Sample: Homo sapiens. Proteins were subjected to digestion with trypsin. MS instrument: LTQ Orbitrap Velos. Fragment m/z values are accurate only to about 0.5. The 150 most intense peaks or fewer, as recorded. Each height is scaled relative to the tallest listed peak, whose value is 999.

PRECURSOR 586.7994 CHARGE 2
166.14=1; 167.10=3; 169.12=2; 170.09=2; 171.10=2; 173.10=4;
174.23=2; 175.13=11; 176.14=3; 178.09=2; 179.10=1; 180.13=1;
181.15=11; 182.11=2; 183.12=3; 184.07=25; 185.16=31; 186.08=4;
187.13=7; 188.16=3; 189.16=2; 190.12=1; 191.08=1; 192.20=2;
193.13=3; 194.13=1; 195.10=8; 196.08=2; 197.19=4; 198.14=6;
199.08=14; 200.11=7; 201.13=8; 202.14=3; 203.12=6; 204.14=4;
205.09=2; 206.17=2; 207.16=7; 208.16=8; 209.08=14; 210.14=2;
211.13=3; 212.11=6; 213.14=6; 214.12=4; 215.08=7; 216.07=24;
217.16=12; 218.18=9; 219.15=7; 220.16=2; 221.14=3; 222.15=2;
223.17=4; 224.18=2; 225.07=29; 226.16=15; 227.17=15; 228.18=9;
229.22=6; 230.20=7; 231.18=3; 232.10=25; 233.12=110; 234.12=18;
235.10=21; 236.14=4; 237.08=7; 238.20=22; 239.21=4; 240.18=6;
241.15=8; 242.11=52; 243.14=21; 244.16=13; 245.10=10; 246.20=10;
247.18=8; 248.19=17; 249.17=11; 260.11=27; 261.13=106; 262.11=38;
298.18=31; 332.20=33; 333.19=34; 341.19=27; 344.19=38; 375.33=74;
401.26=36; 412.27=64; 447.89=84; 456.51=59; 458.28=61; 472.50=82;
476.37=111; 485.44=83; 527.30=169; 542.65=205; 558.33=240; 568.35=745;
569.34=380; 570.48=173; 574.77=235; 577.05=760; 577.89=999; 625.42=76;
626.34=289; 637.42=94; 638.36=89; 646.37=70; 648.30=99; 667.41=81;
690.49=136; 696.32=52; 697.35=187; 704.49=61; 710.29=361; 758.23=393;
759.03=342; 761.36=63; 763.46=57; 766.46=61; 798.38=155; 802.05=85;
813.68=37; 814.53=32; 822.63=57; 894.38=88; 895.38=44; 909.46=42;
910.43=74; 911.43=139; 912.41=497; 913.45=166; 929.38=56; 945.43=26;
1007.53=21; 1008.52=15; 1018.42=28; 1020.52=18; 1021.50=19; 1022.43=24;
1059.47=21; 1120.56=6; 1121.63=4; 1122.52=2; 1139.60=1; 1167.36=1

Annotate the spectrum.
mz,ion
577.89,precursor-H2O++
912.41,y8
626.34,y5
697.35,y6
527.30,y4
913.45,y8 isotope
798.38,y7
476.37,b4
233.12,a2
261.13,b2
894.38,y8-H2O
447.89,y8-H2O++
375.33,b3
646.37,b6
458.28,b4-H2O
1022.43,b9
238.20,y2
1059.47,y9

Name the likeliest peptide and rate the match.
LFNTAVC[Carbamidomethyl]ESK[Label:2H(4)]
Match probability: 99%
Alternative assignments: none

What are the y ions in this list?
y2, y4, y5, y6, y7, y8 and y9.

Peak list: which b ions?
b2, b3, b4, b6 and b9.

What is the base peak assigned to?
Ion: precursor-H2O++. m/z: 577.89. Corresponds to the whole peptide after loss of water.